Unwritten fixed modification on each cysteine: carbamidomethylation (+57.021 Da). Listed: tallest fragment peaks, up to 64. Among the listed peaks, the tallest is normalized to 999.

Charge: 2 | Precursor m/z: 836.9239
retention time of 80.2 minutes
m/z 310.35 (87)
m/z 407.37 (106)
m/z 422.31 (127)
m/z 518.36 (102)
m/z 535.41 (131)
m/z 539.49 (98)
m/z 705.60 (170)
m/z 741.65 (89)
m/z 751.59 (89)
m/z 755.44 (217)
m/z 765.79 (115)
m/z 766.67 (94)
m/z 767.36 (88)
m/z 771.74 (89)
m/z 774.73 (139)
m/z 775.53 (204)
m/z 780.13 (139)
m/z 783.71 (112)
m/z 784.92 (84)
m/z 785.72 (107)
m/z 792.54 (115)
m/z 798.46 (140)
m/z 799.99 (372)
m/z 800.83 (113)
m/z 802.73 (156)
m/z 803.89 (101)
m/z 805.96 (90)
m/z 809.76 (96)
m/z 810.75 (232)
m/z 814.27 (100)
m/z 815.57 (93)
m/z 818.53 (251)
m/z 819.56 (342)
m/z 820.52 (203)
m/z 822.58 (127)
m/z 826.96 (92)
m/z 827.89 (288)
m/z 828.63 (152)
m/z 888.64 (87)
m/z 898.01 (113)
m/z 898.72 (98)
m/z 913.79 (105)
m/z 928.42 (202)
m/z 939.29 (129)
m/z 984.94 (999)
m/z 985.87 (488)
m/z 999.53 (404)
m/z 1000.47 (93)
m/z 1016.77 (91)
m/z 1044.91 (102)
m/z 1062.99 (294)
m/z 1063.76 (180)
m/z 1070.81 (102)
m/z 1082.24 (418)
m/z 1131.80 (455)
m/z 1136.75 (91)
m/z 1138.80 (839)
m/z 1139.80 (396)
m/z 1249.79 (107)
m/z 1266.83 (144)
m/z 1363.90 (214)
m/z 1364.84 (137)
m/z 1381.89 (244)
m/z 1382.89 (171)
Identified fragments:
y(2)	310.35
y(6)	785.72
y(7)	913.79
y(9)	1138.80
y(10)	1266.83
y(11)	1381.89
b(3)	407.37
b(4)	535.41
b(7)	888.64
b(9)	1136.75
b(11)	1363.90
y(10)-NH3	1249.79
b(4)-NH3	518.36
y(9) 13C	1139.80
b(11) 13C	1364.84
y(11) 13C	1382.89
Peptide candidates:
1) YKDQPQQTFNIYK 99%
Mods: none | Chemical formula: C77H113N19O23 | Calculated monoisotopic mass: 1671.8257 Da | Intensity explained: 25% | Bond coverage: 7 of 12 | Species: Homo sapiens | Residues whose order the peaks leave open: Y1-K2, P5-Q6, T8-F9, N10-I11, Y12-K13

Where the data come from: The sample comes from Homo sapiens. Sample details: material: carotid atherosclerotic plaque tissue; clinical group: carotid atherosclerosis; method: SDS-PAGE in-gel tryptic digest, label-free LC-MS/MS; fraction: gel band 3. Enzyme used for proteolysis: trypsin. The technique used to fragment the peptides was CID. Low-resolution MS/MS; allow 0.5 m/z on fragment masses.